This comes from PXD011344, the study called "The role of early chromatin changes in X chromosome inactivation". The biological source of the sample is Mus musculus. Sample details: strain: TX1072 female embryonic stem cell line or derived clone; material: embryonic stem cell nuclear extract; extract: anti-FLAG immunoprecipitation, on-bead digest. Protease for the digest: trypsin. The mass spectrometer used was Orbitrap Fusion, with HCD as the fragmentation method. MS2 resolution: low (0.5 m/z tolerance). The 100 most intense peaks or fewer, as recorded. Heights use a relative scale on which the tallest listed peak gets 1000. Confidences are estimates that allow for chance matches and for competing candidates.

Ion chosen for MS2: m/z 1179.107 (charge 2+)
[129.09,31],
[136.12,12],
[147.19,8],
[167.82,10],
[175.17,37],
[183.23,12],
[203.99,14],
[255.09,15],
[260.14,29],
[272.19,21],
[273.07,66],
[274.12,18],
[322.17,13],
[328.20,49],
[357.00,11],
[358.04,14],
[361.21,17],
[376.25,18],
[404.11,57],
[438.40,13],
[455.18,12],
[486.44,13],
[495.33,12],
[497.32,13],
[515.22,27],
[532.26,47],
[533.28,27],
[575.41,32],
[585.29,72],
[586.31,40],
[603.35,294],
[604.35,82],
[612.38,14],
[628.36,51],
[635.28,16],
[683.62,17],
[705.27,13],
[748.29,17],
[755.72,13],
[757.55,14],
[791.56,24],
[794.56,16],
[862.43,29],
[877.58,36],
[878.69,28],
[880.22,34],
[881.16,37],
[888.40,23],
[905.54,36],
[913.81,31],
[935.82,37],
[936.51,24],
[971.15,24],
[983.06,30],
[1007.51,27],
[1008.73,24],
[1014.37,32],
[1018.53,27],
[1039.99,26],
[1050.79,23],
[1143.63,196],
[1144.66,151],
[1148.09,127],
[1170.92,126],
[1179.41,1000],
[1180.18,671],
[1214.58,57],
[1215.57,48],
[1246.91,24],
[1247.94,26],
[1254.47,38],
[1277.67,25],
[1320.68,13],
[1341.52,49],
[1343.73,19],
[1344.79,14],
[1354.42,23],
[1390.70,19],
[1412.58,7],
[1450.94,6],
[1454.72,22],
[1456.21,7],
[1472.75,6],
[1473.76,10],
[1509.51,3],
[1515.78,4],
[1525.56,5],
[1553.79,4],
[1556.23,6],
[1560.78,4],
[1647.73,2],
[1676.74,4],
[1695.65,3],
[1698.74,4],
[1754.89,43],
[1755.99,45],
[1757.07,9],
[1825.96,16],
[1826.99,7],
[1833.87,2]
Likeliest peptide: ASNMKAPGEQTVPALNLQNAFR [99%]
PTMs: none
Chemical formula: C101H165N31O32S
Matched intensity: 35%
Bonds covered: 12 of 21
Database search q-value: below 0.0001
Measured neutral mass: 2356.199 Da
Identified fragments: 603.35 (b(6)), 1143.63 (y(10)), 1144.66 (y(10) iso1), 1170.92 (precursor-NH3²⁺), 604.35 (b(6) iso1), 585.29 (b(6)-H2O), 273.07 (b(3)), 1214.58 (b(12)), 404.11 (b(4)), 1215.57 (b(12) iso1), 532.26 (b(5)), 1755.99 (y(16) iso1), 1754.89 (y(16)), 175.17 (y(1)), 1014.37 (b(10)), 575.41 (a(6)), 913.81 (y(17)²⁺), 983.06 (b(19)²⁺), 862.43 (y(7)), 515.22 (b(5)-NH3), 1018.53 (b(20)²⁺), 1454.72 (y(13)-NH3), 1343.73 (y(12)), 1825.96 (y(17)), 635.28 (y(5)), 255.09 (b(3)-H2O), 757.55 (b(8)), 1344.79 (y(12) iso1), 322.17 (y(2)), 1826.99 (y(17) iso1), 1833.87 (b(18)-NH3)